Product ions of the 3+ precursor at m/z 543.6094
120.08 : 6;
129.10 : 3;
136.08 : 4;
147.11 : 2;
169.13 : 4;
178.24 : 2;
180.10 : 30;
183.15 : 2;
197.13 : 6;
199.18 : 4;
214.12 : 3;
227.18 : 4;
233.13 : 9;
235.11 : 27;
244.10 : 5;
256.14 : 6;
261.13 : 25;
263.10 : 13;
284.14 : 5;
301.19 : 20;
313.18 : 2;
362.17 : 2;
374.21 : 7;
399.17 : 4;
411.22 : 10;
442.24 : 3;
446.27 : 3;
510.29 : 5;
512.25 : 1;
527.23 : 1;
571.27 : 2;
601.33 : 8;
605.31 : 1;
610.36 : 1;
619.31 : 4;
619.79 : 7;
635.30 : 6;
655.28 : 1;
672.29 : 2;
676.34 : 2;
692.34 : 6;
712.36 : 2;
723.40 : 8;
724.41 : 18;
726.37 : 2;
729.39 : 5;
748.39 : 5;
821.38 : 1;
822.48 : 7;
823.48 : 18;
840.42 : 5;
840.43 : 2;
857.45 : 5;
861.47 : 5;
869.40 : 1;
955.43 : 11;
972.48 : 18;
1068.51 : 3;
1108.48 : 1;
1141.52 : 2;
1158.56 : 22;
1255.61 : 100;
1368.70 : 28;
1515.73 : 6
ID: IM[+15.9949]LPWDQQGKN[+0.9840]GPK (0.98)
Modifications: oxidation on M2 and deamidation on N11; Bonds covered: 10 of 13; Measured neutral mass: 1627.806 Da
Assignments:
- 129.10: y1-H2O
- 147.11: y1
- 197.13: b2-CH4SO
- 233.13: a2
- 256.14: internal PW-CO
- 261.13: b2
- 284.14: internal PW
- 301.19: y3
- 374.21: b3
- 399.17: internal PWD
- 442.24: internal QQGK
- 512.25: internal LPWD
- 527.23: internal PWDQ
- 571.27: y10-NH3(2+)
- 601.33: y6
- 619.31: y11-H2O(2+)
- 619.79: y11-NH3(2+)
- 655.28: internal PWDQQ
- 712.36: y7-NH3
- 729.39: y7
- 840.42: y8-NH3
- 857.45: y8
- 972.48: y9
- 1141.52: y10-NH3
- 1158.56: y10
- 1255.61: y11
- 1368.70: y12
- 1515.73: y13

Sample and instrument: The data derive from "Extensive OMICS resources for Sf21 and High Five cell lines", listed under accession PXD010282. Species in the dataset: Spodoptera frugiperda and Trichoplusia ni. Sample details: strain: High Five; material: cells; extract: tryptic peptides, high pH reversed-phase prefractionated; method: MaxQuant Andromeda peak list, HCD FTMS. The protease used was trypsin. Where isotope peaks gave a fragment's charge, it was converted to its singly charged m/z.